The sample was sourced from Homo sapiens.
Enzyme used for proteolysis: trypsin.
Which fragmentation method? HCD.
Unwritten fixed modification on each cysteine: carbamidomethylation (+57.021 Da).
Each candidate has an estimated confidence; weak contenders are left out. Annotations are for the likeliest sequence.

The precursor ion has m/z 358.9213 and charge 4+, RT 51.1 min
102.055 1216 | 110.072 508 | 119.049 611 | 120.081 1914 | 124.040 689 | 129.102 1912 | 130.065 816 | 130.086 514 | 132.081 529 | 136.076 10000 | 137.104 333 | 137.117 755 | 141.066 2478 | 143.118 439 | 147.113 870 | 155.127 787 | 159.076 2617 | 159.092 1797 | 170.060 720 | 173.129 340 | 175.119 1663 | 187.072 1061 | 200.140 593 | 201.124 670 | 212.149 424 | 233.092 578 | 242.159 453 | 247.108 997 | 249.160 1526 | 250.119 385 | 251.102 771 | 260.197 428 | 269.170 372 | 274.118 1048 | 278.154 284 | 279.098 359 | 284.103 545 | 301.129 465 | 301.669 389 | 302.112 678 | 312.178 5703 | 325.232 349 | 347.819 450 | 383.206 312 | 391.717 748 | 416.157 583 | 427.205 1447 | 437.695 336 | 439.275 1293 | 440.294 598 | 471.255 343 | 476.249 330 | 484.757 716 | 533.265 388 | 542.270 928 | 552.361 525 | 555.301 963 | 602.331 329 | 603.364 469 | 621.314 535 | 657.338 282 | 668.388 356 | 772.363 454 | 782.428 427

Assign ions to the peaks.
175.119 y1 +R, 312.178 y2 +H, 427.205 y3 +N[Deamidated], 555.301 y4 +K, 278.154 y4(2+), 668.388 y5 +I, 782.428 y6 +N, 391.717 y6(2+), 484.757 y7(2+) +W, 542.270 y8(2+) +D, 187.072 b2 +GE, 383.206 y6-NH3(2+), 533.265 y8-H2O(2+), 159.076 a2, 251.102 YD-CO internal, 274.118 DW-CO internal, 279.098 YD internal, 301.129 WN internal, 302.112 DW internal, 416.157 DWN internal, 471.255 NIKN[Deamidated] internal, 102.055 imm E, 110.072 imm H, 136.076 imm Y, 159.092 imm W

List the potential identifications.
GEYDWNIKN[Deamidated]HR (secure)

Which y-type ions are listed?
y1, y2, y3, y4, y5, y6, y7 and y8.

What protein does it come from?
Dual 3',5'-cyclic-AMP and -GMP phosphodiesterase 11A (PDE11A, Q9HCR9), residues 794 to 804.

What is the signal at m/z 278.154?
mz=278.154; ion=y4(2+); description=the last 4 residues (KNHR), charge 2+